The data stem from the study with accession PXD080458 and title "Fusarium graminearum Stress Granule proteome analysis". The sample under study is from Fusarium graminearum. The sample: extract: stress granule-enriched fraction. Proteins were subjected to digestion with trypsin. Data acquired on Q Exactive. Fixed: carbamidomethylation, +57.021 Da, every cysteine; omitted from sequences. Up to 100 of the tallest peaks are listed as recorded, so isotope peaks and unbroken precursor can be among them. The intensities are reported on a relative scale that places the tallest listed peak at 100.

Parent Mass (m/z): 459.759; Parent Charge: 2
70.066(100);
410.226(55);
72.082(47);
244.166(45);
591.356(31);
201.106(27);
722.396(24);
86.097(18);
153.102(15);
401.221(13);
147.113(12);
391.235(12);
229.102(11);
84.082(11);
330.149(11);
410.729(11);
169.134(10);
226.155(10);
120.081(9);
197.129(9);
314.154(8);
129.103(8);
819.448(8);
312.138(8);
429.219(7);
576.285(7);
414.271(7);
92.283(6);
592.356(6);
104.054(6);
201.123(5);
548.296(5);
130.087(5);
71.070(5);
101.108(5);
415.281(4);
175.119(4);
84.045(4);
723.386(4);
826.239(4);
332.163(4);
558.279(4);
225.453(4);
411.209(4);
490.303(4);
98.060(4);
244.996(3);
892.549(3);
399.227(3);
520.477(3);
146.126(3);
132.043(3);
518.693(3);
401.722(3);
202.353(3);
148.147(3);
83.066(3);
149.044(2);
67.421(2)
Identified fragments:
y1 +K: 147.113
y2 +P: 244.166
y3 +F: 391.235
y4 +V: 490.303
y5 +T: 591.356
y6 +M: 722.396
y7 +P: 819.448
y7(2+): 410.226
b2 +VP: 197.129
b4 +MT: 429.219
y1-H2O: 129.103
y1-NH3: 130.087
y2-H2O: 226.155
y7-H2O(2+): 401.221
b4-H2O: 411.209
a2: 169.134
PM-CO internal: 201.106
TV internal: 201.123
PM internal: 229.102
PMT-H2O internal: 312.138
MTV-H2O internal: 314.154
PMT internal: 330.149
MTV internal: 332.163
PMTVF internal: 576.285
Imm-P: 70.066
Imm-V: 72.082
Imm-K-NH3: 84.082
Imm-K: 101.108
Imm-M: 104.054
Imm-F: 120.081
Imm-P 13C: 71.070
y7-H2O(2+) 13C: 401.722
y7(2+) 13C: 410.729
y5 13C: 592.356
Leading candidate: VPMTVFPK 0.99
Matched intensity: 82%
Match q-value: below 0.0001
Source protein: Uroporphyrinogen decarboxylase (FUG_LOCUS580641, A0A2H3FUA0)
Neutral mass: 917.503 Da